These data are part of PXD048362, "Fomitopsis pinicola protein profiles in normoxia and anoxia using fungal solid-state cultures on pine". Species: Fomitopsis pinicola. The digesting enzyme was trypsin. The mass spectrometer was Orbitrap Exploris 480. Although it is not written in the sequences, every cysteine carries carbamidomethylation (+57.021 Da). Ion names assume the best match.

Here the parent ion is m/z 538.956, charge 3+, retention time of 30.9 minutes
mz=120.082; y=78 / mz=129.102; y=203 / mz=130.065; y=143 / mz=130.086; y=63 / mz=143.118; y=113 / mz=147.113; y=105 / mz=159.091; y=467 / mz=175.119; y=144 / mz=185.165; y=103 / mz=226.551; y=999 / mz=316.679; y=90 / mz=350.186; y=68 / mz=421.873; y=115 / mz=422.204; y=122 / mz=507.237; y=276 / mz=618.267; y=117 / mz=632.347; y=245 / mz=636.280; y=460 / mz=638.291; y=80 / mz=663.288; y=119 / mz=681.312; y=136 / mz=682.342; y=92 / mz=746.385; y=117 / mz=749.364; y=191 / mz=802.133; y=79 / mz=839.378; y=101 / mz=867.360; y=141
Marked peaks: 147.113 -> y1 +K | 422.204 -> y3 +M(ox)Q | 632.347 -> y5 +PI | 316.679 -> y5^2 | 746.385 -> y6 +N | 350.186 -> b6^2 | 129.102 -> y1-H2O | 130.086 -> y1-NH3 | 682.342 -> b6-NH3
Proposed sequence: QKELEAVANPIM(ox)QK
Probability: 90%
Next best: none found
Intensity explained: 22%
Bond coverage: 5 of 13
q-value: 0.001
Order not shown by the fragments: Q1-A6, V7-A8, P10-I11, M12-Q13